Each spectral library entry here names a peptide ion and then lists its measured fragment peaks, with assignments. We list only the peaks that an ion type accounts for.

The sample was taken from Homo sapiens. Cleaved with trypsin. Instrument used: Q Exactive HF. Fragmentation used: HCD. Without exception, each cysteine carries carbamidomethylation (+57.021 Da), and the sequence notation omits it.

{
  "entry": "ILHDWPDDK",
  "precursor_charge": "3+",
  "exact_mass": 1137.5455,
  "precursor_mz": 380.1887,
  "mz_values": [110.07, 129.10, 130.09, 147.11, 159.09, 199.18, 227.18, 237.61, 262.14, 377.16, 456.69, 474.22, 479.26],
  "intensity_values": [46, 80, 45, 90, 27, 100, 27, 7, 33, 13, 12, 21, 7],
  "ion": ["H immonium", "y1-H2O", "y1-NH3", "y1", "W immonium", "a2", "b2", "y4²⁺", "y2", "y3", "y7²⁺", "y4", "b4"]
}
ID confidence: 99%